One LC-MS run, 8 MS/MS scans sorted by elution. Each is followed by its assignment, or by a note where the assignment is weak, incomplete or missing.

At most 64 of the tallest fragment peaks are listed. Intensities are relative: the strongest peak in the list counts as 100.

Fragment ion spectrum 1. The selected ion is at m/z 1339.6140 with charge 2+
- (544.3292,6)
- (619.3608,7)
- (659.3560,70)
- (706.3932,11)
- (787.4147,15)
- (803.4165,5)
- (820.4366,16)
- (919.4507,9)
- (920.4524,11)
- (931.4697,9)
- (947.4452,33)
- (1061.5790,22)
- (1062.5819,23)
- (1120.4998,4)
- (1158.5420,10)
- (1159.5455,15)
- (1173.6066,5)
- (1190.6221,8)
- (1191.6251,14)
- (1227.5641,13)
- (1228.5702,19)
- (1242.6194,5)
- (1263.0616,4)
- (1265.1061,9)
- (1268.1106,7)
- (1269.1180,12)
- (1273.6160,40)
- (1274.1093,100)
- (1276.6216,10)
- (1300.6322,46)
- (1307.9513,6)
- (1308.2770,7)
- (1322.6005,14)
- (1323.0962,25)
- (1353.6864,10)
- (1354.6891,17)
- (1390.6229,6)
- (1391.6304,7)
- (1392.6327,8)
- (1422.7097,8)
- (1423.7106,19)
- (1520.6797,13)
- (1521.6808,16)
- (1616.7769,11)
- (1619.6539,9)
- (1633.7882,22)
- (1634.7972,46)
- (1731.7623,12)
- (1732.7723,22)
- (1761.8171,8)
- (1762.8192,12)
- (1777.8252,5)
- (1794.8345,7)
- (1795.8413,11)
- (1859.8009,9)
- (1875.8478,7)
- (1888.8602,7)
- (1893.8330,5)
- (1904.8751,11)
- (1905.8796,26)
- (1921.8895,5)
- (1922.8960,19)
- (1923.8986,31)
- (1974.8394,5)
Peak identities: 659.36 -> b4 | 947.45 -> b6 | 1062.58 -> y7+i | 1061.58 -> y7 | 1633.79 -> y12-98 | 1228.57 -> b9-98+i | 1354.69 -> y9+i | 820.44 -> y5 | 1521.68 -> y10+i | 787.41 -> b5 | 1227.56 -> b9-98 | 1520.68 -> y10 | 706.39 -> y4 | 920.45 -> a6+i | 1353.69 -> y9 | 1158.54 -> b8 | 919.45 -> a6 | 931.47 -> y6-17 | 1392.63 -> b10-98+2i | 1422.71 -> y10-98 | 1190.62 -> y8 | 619.36 -> y3 | 1391.63 -> b10-98+i | 1390.62 -> b10-98 | 544.33 -> b3 | 1921.89 -> y14-98 | 803.42 -> y5-17
Leading candidate: [TMT6plex]-ISNDQC[Carbamidomethyl]PNS[Phospho]YELQNSNEK[TMT6plex]
Est. probability: 99%

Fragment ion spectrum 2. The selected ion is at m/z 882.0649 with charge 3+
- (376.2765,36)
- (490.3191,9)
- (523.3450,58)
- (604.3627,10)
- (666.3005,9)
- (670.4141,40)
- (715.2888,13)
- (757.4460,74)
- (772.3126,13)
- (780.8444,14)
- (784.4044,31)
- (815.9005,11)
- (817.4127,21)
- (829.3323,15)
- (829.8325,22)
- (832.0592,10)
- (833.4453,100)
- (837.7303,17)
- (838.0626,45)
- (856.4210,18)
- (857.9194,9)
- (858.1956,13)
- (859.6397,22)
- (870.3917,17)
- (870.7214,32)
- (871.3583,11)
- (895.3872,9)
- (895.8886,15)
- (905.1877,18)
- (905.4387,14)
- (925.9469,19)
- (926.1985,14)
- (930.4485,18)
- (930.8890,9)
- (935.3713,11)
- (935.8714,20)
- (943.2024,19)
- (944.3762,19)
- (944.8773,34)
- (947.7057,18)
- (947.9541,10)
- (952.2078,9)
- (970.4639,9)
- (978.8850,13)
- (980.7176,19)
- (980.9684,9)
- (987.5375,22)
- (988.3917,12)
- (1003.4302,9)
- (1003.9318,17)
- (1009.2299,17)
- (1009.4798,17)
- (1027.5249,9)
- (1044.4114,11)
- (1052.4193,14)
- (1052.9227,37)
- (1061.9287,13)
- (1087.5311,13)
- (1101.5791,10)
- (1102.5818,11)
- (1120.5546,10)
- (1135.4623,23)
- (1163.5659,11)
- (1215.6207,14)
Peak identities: 757.45 -> y4 | 523.35 -> y2 | 670.41 -> y3 | 1052.92 -> b15-17^2 | 376.28 -> y1 | 944.88 -> b13^2+i | 987.54 -> y6 | 829.83 -> b11^2+i | 935.87 -> b13-17^2 | 944.38 -> b13^2 | 856.42 -> b5 | 829.33 -> b11^2 | 895.89 -> b13-98^2+i | 1215.62 -> y8 | 1052.42 -> b15-18^2 | 715.29 -> b9^2 | 772.31 -> b10^2 | 978.89 -> b14-18^2 | 935.37 -> b13-18^2 | 1102.58 -> y7+i | 1101.58 -> y7 | 970.46 -> b6 | 895.39 -> b13-98^2 | 666.30 -> b9-98^2
Leading candidate: [TMT6plex]-HM[Oxidation]NEVNS[Phospho]YENNTESFFK[TMT6plex]
Est. probability: 98%

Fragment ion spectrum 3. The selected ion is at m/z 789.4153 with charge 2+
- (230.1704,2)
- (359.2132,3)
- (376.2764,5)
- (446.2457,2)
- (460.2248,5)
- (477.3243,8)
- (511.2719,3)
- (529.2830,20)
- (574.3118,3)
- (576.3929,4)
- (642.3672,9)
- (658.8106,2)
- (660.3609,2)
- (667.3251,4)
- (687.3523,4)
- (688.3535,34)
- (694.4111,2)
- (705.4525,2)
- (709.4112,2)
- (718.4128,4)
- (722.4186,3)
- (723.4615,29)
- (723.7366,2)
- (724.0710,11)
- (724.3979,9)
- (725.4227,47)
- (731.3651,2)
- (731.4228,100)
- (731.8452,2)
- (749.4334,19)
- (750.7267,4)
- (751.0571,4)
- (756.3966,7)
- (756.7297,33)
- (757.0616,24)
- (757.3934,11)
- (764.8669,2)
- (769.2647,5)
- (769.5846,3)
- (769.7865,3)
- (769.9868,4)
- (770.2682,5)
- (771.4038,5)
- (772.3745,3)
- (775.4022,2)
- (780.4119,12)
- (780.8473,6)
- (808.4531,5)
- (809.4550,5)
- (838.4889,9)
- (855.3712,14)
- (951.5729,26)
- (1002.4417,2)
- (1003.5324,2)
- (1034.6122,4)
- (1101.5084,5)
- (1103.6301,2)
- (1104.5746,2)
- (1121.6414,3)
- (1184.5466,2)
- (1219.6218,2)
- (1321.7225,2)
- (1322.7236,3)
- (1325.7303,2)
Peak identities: 723.46 -> y4 | 951.57 -> y6 | 529.28 -> b3-98 | 855.37 -> b5 | 780.41 -> p-18^2 | 757.39 -> b5-98 | 838.49 -> y5 | 642.37 -> b4-98 | 477.32 -> y2 | 376.28 -> y1 | 1101.51 -> b7 | 1034.61 -> y7-98 | 576.39 -> y3 | 1121.64 -> y8-98 | 359.21 -> b1 | 1184.55 -> b8-18 | 1003.53 -> b7-98 | 446.25 -> b2 | 1002.44 -> b6 | 1104.57 -> b8-98 | 1219.62 -> y8 | 230.17 -> whole tag | 705.45 -> y4-18
Leading candidate: [TMT6plex]-EST[Phospho]LDFVTK[TMT6plex]
Est. probability: 98%

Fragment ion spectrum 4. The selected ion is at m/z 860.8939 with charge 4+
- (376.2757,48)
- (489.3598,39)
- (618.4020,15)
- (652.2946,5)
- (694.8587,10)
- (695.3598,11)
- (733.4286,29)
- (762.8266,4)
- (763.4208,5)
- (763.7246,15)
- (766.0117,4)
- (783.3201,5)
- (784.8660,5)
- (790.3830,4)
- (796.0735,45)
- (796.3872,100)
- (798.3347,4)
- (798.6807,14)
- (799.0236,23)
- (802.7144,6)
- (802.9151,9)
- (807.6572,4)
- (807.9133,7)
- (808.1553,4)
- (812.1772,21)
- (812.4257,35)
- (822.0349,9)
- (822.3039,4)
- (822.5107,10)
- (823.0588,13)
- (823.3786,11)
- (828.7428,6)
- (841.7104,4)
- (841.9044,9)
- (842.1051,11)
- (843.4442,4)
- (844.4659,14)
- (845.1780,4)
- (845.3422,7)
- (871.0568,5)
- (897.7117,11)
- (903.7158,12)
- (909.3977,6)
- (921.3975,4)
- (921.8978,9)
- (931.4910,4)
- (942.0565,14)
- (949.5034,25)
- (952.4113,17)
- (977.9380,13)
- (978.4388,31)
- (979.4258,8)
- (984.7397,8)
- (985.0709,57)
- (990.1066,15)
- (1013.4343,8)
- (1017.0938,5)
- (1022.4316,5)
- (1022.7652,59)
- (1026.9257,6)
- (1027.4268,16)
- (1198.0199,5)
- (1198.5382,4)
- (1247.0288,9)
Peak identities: 376.28 -> y1 | 489.36 -> y2 | 733.43 -> y4 | 949.50 -> y6 | 618.40 -> y3 | 844.47 -> y5-18 | 977.94 -> b13-98^2 | 695.36 -> y10^2+i | 694.86 -> y10^2 | 984.74 -> b21^3 | 1026.93 -> b13^2 | 1022.43 -> b22^3 | 931.49 -> y6-18 | 798.33 -> b16^3 | 762.83 -> b9^2 | 921.40 -> b12-98^2
Leading candidate: [TMT6plex]-ERC[Carbamidomethyl]ES[Phospho]SFYRS[Phospho]FTLPENVSEDEIK[TMT6plex]
Est. probability: 30%
Runners-up: [TMT6plex]-ERC[Carbamidomethyl]ESS[Phospho]FYRS[Phospho]FTLPENVSEDEIK[TMT6plex] (25%); [TMT6plex]-ERC[Carbamidomethyl]ESSFY[Phospho]RS[Phospho]FTLPENVSEDEIK[TMT6plex] (5%); [TMT6plex]-ERC[Carbamidomethyl]ES[Phospho]S[Phospho]FYRSFTLPENVSEDEIK[TMT6plex] (5%)
Positional isomers that this scan does not fully resolve.

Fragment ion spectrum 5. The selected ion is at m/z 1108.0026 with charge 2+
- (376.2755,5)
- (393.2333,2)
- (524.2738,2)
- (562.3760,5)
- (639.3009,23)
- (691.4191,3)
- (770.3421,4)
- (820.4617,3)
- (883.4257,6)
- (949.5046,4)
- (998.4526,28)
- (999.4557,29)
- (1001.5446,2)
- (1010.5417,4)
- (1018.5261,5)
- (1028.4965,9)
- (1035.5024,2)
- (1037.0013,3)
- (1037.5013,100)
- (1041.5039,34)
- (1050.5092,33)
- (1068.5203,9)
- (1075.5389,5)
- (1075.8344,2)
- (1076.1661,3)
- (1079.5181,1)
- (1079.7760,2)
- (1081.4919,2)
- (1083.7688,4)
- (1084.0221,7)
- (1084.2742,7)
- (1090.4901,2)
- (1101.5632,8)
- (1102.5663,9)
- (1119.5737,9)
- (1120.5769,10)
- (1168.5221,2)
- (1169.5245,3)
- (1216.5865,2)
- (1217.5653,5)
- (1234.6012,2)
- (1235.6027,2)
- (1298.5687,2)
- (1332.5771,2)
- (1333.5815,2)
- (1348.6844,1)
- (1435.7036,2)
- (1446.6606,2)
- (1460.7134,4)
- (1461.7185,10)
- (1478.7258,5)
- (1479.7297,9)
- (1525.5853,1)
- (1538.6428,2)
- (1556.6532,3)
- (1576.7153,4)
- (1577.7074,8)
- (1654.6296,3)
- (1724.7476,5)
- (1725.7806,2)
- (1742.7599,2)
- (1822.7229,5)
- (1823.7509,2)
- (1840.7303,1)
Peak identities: 999.46 -> b6+i | 998.45 -> b6 | 639.30 -> b3 | 1120.58 -> y8-98+i | 1119.57 -> y8-98 | 1577.71 -> y11+i | 883.43 -> b5 | 376.28 -> y1 | 1478.73 -> y11-98 | 562.38 -> y3 | 1018.53 -> y7-98 | 1576.72 -> y11 | 770.34 -> b4 | 949.50 -> y6 | 820.46 -> y5 | 1169.52 -> b8-98+i | 691.42 -> y4 | 1168.52 -> b8-98 | 1235.60 -> y9-98+i | 393.23 -> b1 | 524.27 -> b2 | 1234.60 -> y9-98 | 1333.58 -> y9+i | 1081.49 -> b7-18 | 1332.58 -> y9
Leading candidate: [TMT6plex]-YMDMLDTS[Phospho]EEESVK[TMT6plex]
Est. probability: 90%
Runners-up: [TMT6plex]-YMDMLDT[Phospho]SEEESVK[TMT6plex] (10%)
Positional isomers that this scan does not fully resolve.

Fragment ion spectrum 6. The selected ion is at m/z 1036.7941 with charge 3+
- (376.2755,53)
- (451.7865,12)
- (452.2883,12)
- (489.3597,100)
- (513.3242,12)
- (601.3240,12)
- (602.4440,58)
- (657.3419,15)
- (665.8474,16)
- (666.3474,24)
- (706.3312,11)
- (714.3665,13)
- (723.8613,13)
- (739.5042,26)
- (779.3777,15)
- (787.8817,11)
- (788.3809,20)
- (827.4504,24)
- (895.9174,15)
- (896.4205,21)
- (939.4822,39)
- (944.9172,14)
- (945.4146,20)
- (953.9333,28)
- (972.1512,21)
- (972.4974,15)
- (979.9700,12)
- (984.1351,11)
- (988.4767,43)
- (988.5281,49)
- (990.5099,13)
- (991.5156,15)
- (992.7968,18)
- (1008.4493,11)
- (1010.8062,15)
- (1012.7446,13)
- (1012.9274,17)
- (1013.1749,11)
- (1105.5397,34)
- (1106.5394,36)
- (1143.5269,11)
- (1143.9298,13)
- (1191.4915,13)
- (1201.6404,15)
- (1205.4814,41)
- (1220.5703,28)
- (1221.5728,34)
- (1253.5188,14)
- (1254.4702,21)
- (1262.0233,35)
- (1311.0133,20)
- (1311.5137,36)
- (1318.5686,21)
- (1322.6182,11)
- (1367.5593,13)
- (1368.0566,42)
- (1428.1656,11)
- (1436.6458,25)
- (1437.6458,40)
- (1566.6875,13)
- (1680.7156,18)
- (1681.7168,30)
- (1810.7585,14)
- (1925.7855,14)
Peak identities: 489.36 -> y2 | 602.44 -> y3 | 376.28 -> y1 | 1437.65 -> b10+i | 1106.54 -> b7+i | 1221.57 -> b8+i | 1105.54 -> b7 | 1681.72 -> b12+i | 1220.57 -> b8 | 739.50 -> y4 | 1436.65 -> b10 | 827.45 -> b5 | 666.35 -> y9-98^2+i | 896.42 -> y13-98^2+i | 788.38 -> y11-98^2+i | 1680.72 -> b12 | 665.85 -> y9-98^2 | 991.52 -> b6+i | 1201.64 -> y8-98 | 972.50 -> b6-18 | 895.92 -> y13-98^2 | 714.37 -> b4 | 990.51 -> b6 | 452.29 -> y5^2+i | 451.79 -> y5^2 | 601.32 -> y8-98^2 | 787.88 -> y11-98^2
Leading candidate: [TMT6plex]-SFYSIYDDTDEDEDS[Phospho]DYHILK[TMT6plex]
Est. probability: 99%

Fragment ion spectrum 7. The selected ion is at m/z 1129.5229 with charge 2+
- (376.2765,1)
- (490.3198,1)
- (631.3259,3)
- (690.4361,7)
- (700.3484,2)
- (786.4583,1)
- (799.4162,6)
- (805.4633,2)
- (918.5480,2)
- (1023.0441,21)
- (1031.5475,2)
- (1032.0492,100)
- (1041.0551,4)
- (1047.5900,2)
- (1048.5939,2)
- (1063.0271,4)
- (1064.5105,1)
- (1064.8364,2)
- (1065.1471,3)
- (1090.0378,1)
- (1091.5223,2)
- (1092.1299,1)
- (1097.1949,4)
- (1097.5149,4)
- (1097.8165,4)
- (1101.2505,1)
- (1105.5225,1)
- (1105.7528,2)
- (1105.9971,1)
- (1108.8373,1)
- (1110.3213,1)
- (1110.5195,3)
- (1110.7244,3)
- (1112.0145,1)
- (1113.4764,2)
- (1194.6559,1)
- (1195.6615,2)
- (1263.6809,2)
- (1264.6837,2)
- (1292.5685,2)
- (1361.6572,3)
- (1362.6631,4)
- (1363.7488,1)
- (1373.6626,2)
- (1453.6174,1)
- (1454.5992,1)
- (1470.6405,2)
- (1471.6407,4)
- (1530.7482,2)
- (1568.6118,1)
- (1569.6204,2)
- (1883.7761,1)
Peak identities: 690.44 -> y4 | 799.42 -> b6-98 | 1362.66 -> y9+i | 1361.66 -> y9 | 631.33 -> b4 | 1569.62 -> b11+i | 1264.68 -> y9-98+i | 700.35 -> b5-98 | 805.46 -> y5 | 1470.64 -> b11-98 | 1048.59 -> y7+i | 918.55 -> y6 | 1047.59 -> y7 | 1113.48 -> b8-98 | 1263.68 -> y9-98 | 490.32 -> y2 | 1194.66 -> y8 | 1568.61 -> b11 | 376.28 -> y1
Leading candidate: [TMT6plex]-GNTES[Phospho]VS[Phospho]FEIDSINK[TMT6plex]
Est. probability: 98%

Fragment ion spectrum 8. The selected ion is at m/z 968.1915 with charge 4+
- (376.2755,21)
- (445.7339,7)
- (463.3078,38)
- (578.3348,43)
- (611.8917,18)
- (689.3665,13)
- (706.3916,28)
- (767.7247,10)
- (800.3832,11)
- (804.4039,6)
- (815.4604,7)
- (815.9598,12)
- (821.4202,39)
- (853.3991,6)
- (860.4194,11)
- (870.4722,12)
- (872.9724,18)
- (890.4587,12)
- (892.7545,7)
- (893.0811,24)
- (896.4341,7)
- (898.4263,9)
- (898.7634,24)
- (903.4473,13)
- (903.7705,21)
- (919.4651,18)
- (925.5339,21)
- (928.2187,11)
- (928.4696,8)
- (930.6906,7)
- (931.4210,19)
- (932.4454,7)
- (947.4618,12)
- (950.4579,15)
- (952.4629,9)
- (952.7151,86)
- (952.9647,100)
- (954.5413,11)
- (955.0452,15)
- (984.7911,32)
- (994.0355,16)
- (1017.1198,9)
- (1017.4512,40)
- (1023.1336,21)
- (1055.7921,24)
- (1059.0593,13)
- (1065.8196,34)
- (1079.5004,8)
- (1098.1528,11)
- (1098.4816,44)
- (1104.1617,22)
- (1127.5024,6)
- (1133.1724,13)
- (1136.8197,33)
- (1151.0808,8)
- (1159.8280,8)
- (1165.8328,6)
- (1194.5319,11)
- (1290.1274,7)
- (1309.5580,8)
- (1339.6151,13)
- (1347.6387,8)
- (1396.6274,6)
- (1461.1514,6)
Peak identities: 578.33 -> y3 | 821.42 -> y5 | 463.31 -> y2 | 706.39 -> y4 | 376.28 -> y1 | 872.97 -> b8^2 | 611.89 -> b4^2 | 994.04 -> b10^2 | 950.46 -> y6 | 689.37 -> y4-17 | 815.96 -> b7^2+i | 1098.15 -> b20^3 | 1194.53 -> y8 | 1017.12 -> b18^3 | 1309.56 -> y9 | 1079.50 -> y7 | 815.46 -> b7^2 | 932.45 -> y6-18
Leading candidate: [TMT6plex]-K[TMT6plex]K[TMT6plex]YDYEDDEIES[Phospho]DYDDEEDQDSK[TMT6plex]
Est. probability: 95%

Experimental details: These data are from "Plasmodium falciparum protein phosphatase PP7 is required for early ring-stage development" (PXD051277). Origin (species): Plasmodium falciparum 3D7. Recorded for this sample: strain: 3D7 DiCre PP7-HA:loxP; material: schizonts (saponin-lysed parasite pellet); medium: RPMI 1640 with Albumax II in human erythrocytes; extract: SMOAC phosphopeptide enrichment, basic reversed-phase fractionation; tmt channels: vehicle (DMSO) vs rapamycin-induced PP7 disruption, 5 each; fraction: fraction 4. Proteolysis was carried out with trypsin. Instrument and fragmentation method: Orbitrap Eclipse, CID.